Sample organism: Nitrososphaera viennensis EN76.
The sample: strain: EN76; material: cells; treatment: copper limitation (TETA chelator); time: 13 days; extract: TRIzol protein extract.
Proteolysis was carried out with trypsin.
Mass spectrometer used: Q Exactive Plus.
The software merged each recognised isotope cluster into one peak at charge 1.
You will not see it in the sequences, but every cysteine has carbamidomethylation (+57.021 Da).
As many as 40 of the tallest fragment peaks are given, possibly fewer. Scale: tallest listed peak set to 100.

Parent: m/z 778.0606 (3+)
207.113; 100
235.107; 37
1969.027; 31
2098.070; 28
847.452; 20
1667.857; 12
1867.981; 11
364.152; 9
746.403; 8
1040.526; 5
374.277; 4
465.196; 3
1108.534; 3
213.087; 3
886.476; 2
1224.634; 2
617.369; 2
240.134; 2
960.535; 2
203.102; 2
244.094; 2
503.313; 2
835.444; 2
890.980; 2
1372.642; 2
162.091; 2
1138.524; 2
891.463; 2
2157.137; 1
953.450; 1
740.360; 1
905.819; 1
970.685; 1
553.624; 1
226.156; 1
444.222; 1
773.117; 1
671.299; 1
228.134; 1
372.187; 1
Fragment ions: 374.277 [y3 +KVK]; 503.313 [y4 +E]; 617.369 [y5 +N]; 746.403 [y6 +E]; 847.452 [y7 +T]; 960.535 [y8 +L]; 1224.634 [y10 +YT]; 1667.857 [y14]; 890.980 [y15++ +I]; 1867.981 [y16 +S]; 1969.027 [y17 +T]; 2098.070 [y18 +E]; 235.107 [b2 +SF]; 364.152 [b3 +E]; 465.196 [b4 +T]; 1108.534 [b10]; 1372.642 [b12 +YT]; 1040.526 [y18-H2O++]; 207.113 [a2]; 244.094 [int EN]; 372.187 [int NEK]; 444.222 [int GRTE]
Top hit: SFETSIGRTEYTLTENEKVK
Posterior probability: 0.99
Chemical formula: C101H162N26O37 | Calculated monoisotopic mass: 2331.1594 Da | Error: +0.2 ppm | Backbone bonds with an ion: 12 of 19 | From protein: Uncharacterized protein (NVIE_016450, A0A060HRW0) | Position in protein: 75-94 | Order not shown by the fragments: S1-F2, G7-E10, Y11-T12, K18-K20